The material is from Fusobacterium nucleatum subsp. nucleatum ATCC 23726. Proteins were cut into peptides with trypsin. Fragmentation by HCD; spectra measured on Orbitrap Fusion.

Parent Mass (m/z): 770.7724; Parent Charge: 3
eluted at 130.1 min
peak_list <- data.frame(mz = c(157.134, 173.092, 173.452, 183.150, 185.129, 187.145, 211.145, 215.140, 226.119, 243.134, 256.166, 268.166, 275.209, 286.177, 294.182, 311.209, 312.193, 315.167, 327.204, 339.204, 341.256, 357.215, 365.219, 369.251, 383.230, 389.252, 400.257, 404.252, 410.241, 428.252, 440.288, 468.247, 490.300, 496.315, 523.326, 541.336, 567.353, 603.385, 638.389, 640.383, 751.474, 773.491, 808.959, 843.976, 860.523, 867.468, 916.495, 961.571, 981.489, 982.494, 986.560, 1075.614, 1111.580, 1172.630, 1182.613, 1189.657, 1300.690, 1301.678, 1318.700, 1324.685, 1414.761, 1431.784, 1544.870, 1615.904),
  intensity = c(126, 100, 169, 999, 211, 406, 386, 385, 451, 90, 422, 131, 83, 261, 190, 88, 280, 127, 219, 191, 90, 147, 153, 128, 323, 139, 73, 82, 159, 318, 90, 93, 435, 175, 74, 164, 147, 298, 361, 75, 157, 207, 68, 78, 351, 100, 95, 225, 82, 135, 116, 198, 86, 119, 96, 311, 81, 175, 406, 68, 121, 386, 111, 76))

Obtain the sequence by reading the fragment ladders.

A neutral mass of 2309.295 Da follows from the precursor at m/z 770.7724 with charge 3+.

y series, C-terminal end first, starting from the mass of water plus a proton (19.018):
y2 275.209: +256.191 = possibly K + K
y3 389.252: +114.043 = N
y4 490.300: +101.048 = T
y5 603.385: +113.085 = L/I
y7 773.491: +170.106 = a gap consistent with A + V, or G + L/I
y8 860.523: +87.032 = S
y9 961.571: +101.048 = T
y10 1075.614: +114.043 = N
y11 1189.657: +114.043 = N
y12 1318.700: +129.043 = E
y13 1431.784: +113.084 = L/I
y14 1544.870: +113.086 = L/I
y15 1615.904: +71.034 = A
Delta (MH+ - last y): 694.40 = residues left unassigned

Here is the b series, read from the N-terminus and starting from a proton (1.007):
b(n) 226.119: +225.112 = a gap consistent with P + Q
b(n) 339.204: +113.085 = L/I

Joining the ladders at b 339.204 and y 1615.904: 356.20 = residues left unassigned

These singly charged ions give only part of the sequence: <gap 225.112>L<gap 356.20>ALLENNTS<gap 170.106>LTN<gap 256.191>. Any L could be I.

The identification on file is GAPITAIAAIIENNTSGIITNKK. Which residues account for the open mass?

GAP accounts for the 225.112 gap (calc. 225.111).
TAIA accounts for the 356.20 gap (calc. 356.206).
GI accounts for the 170.106 gap (calc. 170.106).
KK accounts for the 256.191 gap (calc. 256.190).
The peptide's calculated mass is 2309.295 Da.

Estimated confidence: 99%
Fragment ions: 226.119 [b3]; 490.300 [y4]; 256.166 [internal-AIA]; 1318.700 [y12]; 1431.784 [y13]; 860.523 [y8]; 383.230 [internal-APIT]; 1189.657 [y11]; 603.385 [y5]; 312.193 [internal-PIT]; 961.571 [y9]; 327.204 [internal-AIAA]; 773.491 [y7]; 1075.614 [y10]; 339.204 [b4]; 294.182 [internal-PIT-H2O]; 496.315 [internal-PITAI]; 1301.678 [y12-NH3]; 567.353 [internal-PITAIA]; 389.252 [y3]; 369.251 [internal-IAAI]; 1414.761 [y13-NH3]; 1172.630 [y11-NH3]; 986.560 [y19^2]; 1544.870 [y14]; 311.209 [a4]; 275.209 [y2]; 1300.690 [y12-H2O]; 843.976 [y16^2]; 1615.904 [y15]
Further peaks fit a co-eluting peptide: TLAASIDGIYEASVK, 2+, precursor 769.41. Ions: 215.140 [b2]; 286.177 [b3]; 357.215 [b4]; 404.252 [y4]; 981.489 [y9]